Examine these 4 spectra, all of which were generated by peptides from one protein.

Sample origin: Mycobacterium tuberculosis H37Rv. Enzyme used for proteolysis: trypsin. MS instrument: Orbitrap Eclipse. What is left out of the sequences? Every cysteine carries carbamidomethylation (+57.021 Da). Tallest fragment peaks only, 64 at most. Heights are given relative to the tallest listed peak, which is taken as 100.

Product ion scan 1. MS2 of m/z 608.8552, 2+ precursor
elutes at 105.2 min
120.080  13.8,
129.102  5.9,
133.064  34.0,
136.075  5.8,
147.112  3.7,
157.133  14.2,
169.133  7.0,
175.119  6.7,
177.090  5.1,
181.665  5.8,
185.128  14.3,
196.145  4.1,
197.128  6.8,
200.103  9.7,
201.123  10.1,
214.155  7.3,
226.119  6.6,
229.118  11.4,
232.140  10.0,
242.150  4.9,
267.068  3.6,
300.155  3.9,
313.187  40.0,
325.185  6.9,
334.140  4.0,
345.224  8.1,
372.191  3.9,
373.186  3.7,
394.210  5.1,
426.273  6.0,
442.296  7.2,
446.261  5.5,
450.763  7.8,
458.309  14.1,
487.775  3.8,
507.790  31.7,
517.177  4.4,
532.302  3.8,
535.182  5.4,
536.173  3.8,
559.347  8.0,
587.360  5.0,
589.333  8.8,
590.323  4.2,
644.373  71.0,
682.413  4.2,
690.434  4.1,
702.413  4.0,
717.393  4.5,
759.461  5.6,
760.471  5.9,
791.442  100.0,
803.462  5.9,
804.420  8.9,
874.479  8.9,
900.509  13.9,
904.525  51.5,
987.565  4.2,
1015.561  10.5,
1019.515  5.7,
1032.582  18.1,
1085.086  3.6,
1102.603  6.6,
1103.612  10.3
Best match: LAQLFGELLGR
Conf.: secure, 99%
Labelled peaks: y1 175.119, y2 232.140, y3 345.224, y4 458.309, y6 644.373, y7 791.442, y8 904.525, y9 1032.582, y10 1103.612, b2 185.128, b3 313.187, b4 426.273, y9-NH3 1015.561, y9-H2O++ 507.790, a2 157.133, internal AQ 200.103, internal QL-CO 214.155, internal QL 242.150, internal GEL 300.155, internal FGE 334.140, immonium F 120.080

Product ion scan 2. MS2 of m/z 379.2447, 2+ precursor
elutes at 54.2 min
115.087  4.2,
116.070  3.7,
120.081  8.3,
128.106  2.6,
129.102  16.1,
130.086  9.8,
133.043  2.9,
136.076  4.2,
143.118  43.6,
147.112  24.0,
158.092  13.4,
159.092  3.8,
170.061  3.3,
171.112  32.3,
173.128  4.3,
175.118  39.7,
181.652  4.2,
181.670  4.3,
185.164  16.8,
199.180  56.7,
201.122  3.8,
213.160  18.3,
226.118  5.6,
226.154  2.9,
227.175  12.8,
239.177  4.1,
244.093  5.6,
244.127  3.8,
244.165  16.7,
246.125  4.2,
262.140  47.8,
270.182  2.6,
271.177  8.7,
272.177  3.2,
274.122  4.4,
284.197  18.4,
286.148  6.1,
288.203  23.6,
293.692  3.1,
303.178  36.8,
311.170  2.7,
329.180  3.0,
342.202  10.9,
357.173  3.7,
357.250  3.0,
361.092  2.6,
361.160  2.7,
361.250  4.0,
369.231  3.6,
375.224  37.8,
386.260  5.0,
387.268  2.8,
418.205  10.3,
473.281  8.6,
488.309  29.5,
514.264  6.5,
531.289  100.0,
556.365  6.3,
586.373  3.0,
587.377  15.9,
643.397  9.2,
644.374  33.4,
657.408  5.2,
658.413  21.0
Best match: VAVLLDK
Conf.: secure, 99%
Labelled peaks: y1 147.112, y2 262.140, y3 375.224, y4 488.309, y5 587.377, y6 658.413, b2 171.112, b3 270.182, y1-H2O 129.102, y1-NH3 130.086, y2-H2O 244.127, a2 143.118, internal AVL 284.197, internal LLD 342.202

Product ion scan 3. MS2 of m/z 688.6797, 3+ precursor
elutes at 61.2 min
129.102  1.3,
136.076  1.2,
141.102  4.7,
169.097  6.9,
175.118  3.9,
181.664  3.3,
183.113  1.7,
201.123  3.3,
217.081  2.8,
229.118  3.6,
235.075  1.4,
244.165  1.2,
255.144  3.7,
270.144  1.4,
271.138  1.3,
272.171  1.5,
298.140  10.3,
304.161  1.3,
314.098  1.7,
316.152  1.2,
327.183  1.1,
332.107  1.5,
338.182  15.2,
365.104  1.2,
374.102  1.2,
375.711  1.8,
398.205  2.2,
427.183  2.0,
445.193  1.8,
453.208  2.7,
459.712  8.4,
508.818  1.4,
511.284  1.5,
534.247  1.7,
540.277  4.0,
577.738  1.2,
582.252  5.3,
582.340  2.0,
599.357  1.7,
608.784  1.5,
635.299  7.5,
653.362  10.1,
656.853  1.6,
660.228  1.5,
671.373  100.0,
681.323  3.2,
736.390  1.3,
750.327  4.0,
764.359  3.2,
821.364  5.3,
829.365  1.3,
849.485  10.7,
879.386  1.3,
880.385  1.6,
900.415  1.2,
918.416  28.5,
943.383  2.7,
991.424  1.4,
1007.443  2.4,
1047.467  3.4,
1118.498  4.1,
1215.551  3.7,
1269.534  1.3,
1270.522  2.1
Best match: LPTAQAAPVPAEPADTETER
Conf.: secure, 99%
Labelled peaks: y1 175.118, y2 304.161, y4 534.247, y5 635.299, y6 750.327, y7 821.364, y8 918.416, y8++ 459.712, y9 1047.467, y10 1118.498, y11 1215.551, b5 511.284, b7 653.362, b9 849.485, y8-H2O 900.415, internal PTA 270.144, internal AQA 271.138, internal PAE 298.140, internal PTAQ 398.205, internal PTAQAA 540.277

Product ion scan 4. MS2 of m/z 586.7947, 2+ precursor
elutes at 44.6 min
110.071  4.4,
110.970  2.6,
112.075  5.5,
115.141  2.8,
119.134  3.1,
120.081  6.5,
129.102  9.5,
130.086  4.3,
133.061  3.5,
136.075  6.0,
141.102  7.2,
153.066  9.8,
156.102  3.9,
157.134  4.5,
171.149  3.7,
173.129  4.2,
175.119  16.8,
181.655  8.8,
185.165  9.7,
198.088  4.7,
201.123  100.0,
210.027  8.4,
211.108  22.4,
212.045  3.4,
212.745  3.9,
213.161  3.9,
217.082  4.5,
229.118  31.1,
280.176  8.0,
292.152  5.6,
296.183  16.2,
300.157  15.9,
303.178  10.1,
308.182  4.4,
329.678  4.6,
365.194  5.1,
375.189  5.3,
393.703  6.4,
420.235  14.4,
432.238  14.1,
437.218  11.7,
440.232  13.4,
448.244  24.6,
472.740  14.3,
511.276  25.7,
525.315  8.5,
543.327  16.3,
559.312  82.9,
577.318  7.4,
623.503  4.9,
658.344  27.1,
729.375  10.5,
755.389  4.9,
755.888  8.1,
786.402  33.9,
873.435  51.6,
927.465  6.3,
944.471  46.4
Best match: DIASGAFAHQR
Conf.: secure, 99%
Labelled peaks: y1 175.119, y2 303.178, y3 440.232, y4 511.276, y5 658.344, y5++ 329.678, y6 729.375, y6++ 365.194, y7 786.402, y7++ 393.703, y8 873.435, y8++ 437.218, y9 944.471, y9++ 472.740, b2 229.118, b3 300.157, b2-H2O 211.108, a2 201.123, immonium H 110.071, immonium F 120.081

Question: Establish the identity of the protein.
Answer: Peptide synthetase MbtE (Peptide synthase) (mbtE, I6Y0L1).